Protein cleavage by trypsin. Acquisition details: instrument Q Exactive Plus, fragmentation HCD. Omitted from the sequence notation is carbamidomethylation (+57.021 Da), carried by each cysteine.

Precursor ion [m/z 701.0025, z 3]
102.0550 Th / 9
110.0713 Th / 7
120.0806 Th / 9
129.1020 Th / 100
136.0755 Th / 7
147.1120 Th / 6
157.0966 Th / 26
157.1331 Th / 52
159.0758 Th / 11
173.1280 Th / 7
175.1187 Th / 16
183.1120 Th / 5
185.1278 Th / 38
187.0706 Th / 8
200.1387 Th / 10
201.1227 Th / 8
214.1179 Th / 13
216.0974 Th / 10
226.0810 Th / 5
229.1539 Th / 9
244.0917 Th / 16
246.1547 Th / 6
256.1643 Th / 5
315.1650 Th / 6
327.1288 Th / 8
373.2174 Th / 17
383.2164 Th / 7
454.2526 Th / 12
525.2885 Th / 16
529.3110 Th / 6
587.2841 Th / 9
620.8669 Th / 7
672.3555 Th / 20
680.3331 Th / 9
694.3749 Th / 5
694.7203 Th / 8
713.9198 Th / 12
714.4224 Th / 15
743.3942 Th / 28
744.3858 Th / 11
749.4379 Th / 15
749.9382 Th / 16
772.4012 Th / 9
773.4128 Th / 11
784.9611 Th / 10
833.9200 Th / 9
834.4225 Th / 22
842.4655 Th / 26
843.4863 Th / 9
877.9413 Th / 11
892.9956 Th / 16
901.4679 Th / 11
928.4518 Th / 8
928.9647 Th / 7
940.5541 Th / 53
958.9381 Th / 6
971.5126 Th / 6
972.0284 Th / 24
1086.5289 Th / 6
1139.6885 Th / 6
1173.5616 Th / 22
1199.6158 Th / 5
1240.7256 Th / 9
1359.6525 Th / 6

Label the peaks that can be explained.
immonium E (102.0550), immonium H (110.0713), immonium F (120.0806), a2 (157.1331), y1 (175.1187), b2 (185.1278), y2 (246.1547), b3 (256.1643), int. QSV (315.1650), y3 (383.2164), y4 (454.2526), y5 (525.2885), y11²⁺ (587.2841), y6 (672.3555), y13²⁺ (680.3331), y7 (743.3942), y8 (842.4655), y18²⁺ (958.9381), y9 (971.5126), y10 (1086.5289), y11 (1173.5616), y13 (1359.6525)

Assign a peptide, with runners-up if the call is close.
ALADDQQSVSDEVAFAAHAR
Confidence in the match: 99%

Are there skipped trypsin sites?
Zero.

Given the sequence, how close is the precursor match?
Compared with the calculated m/z (701.0030), the error amounts to -0.7 ppm.

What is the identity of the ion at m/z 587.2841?
At m/z 587.2841: y11²⁺, corresponding to the last 11 residues (SDEVAFAAHAR), charge 2+.

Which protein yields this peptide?
Plastid division regulator MinE (AXG93_786s1110, A0A176WJI5), residues 86 to 105.